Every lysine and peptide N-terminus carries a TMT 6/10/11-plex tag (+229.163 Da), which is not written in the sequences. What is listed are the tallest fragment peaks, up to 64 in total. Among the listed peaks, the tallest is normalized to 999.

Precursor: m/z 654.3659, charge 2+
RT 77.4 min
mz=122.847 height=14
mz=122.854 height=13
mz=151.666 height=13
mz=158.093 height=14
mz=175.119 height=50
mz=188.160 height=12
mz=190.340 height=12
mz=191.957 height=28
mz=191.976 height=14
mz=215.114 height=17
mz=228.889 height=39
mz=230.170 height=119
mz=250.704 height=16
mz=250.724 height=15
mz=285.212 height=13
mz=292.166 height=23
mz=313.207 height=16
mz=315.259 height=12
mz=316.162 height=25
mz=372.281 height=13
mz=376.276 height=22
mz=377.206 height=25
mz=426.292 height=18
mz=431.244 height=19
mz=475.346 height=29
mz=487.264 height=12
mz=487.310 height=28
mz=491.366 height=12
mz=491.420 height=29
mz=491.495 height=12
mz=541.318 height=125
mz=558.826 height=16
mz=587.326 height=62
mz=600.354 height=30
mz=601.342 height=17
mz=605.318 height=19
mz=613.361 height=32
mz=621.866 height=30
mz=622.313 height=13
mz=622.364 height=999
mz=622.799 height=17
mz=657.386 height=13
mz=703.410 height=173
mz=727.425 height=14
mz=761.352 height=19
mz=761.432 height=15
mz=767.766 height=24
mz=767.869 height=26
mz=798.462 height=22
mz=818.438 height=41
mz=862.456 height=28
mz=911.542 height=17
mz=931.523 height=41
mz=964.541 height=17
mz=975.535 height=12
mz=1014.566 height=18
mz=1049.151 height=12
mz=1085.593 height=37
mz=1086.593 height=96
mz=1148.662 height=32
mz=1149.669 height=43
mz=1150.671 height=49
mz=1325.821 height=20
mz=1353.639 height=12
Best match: M[+15.9949]IVNLPYGR (0.90)
PTMs: oxidation on M1
Chemical formula: C56[13C]4H99N14[15N]O15S
Calculated monoisotopic mass: 1306.7270 Da
Error: -7.5 ppm
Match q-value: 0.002
Organism: Lacticaseibacillus rhamnosus
Residues whose order the peaks leave open: V3-N4, L5-G8
Annotated peaks: y1-NH3 (158.09), y1 (175.12), y2-NH3 (215.11), tag ion (230.17), b1 (377.21), b2-CH4SO (426.29), b4 (703.41), b5-H2O (798.46), y7 (818.44), y8 (931.52)

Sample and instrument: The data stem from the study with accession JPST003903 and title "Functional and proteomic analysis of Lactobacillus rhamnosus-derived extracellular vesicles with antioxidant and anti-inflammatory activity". This one is from Lacticaseibacillus rhamnosus. The sample: strain: BS-Pro-8 (KCTC 15876BP); material: bacterial vesicles (extracellular vesicles and cell-derived vesicles, pooled); method: TMT 6-plex, nano-LC C18, Orbitrap Exploris 480; tmt channels: extracellular vesicles and cell-derived vesicles. Protease for the digest: trypsin. Fragmentation was done with HCD.